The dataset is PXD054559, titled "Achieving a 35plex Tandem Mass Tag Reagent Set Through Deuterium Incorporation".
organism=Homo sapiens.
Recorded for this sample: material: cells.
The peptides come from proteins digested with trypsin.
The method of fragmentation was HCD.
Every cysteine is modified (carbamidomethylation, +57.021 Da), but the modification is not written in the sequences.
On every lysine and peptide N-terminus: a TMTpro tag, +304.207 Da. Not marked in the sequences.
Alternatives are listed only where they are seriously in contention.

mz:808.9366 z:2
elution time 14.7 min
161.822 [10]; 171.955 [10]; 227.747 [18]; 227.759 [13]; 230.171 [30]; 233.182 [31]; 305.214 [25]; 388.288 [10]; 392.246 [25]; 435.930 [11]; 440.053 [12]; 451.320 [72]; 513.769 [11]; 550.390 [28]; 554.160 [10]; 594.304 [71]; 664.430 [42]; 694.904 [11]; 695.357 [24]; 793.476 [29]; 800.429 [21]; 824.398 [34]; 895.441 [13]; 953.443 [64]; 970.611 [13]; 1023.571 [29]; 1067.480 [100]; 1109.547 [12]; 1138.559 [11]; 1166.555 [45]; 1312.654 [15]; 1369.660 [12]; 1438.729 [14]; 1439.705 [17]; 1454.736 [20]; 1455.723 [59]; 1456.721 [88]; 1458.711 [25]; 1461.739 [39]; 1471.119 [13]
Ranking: {"SSDTEENVK": "secure, 99%"}
Modified residues: only the fixed ones; Mass error: +2.2 ppm; Cleavages seen: 7 of 8; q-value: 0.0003; Species: Homo sapiens
Peak identities:
intact tag	305.21
b1	392.25
y1	451.32
y2	550.39
b3	594.30
y3	664.43
b4	695.36
y4	793.48
precursor-NH3 2+	800.43
b5	824.40
b6	953.44
y6	1023.57
b7	1067.48
a8	1138.56
b8	1166.56